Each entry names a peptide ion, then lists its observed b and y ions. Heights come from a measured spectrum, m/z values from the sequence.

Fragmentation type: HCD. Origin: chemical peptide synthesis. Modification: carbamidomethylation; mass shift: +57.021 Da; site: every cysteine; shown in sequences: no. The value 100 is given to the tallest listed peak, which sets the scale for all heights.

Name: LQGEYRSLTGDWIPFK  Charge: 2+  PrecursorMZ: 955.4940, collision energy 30
147.113	9	y1+
242.150	3	b2+
294.181	9	y2+
391.234	100	y3+
504.318	4	y4+
610.799	4	b11++
690.397	6	y5+
703.839	5	b12++
741.891	2	y12++
747.378	1	b6+
760.381	2	b13++
898.952	1	y15++
947.495	3	b8+
1048.542	1	b9+
1220.591	23	b11+
1406.670	10	b12+
1519.754	37	b13+

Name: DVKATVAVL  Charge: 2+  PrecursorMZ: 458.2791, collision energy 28
132.102	91	y1+
215.103	3	b2+
231.170	32	y2+
307.679	1	b6++
343.198	23	b3+
414.235	14	b4+
515.282	10	b5+
614.351	42	b6+
685.388	100	b7+
701.456	7	y7+
784.456	23	b8+

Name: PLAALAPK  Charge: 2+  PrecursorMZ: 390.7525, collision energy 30
147.113	42	y1+
211.144	34	b2+
244.166	100	y2+
282.181	17	b3+
315.203	25	y3+
353.218	13	b4+
428.287	7	y4+
466.302	8	b5+
537.340	11	b6+
570.361	65	y6+
683.445	38	y7+

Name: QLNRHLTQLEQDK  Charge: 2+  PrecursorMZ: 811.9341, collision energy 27
147.113	9	y1+
262.140	17	y2+
390.198	22	y3+
496.275	9	b8++
512.294	9	b4+
519.241	22	y4+
552.817	13	b9++
617.339	17	b10++
632.325	22	y5+
649.353	9	b5+
681.368	17	b11++
738.881	100	b12++
760.384	9	y6+
762.437	26	b6+
861.431	26	y7+
863.485	17	b7+
974.515	13	y8+
991.543	13	b8+
1104.627	17	b9+
1233.670	35	b10+
1361.728	9	b11+
1476.755	9	b12+

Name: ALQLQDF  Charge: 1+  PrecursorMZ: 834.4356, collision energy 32
166.086	14	y1+
185.128	26	b2+
281.113	4	y2+
313.187	100	b3+
409.172	9	y3+
426.271	20	b4+
522.256	3	y4+
554.330	3	b5+
650.314	2	y5+
669.357	2	b6+

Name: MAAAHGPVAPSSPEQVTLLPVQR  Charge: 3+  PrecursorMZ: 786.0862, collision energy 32
175.119	10	y1+
203.085	2	b2+
250.153	3	y4++
274.122	2	b3+
402.246	2	y3+
452.229	2	b10++
482.218	11	b5+
499.299	100	y4+
539.240	16	b6+
612.383	51	y5+
636.292	2	b7+
640.372	4	y11++
652.309	3	b14++
716.338	6	b15++
725.467	33	y6+
735.361	23	b8+
765.872	6	b16++
775.930	2	y14++
806.398	64	b9+
816.396	3	b17++
826.515	92	y7+
903.451	2	b10+
925.583	30	y8+
990.483	6	b11+
1053.641	14	y9+
1077.515	22	b12+
1182.684	5	y10+
1279.737	7	y11+
1303.610	9	b14+
1431.669	3	b15+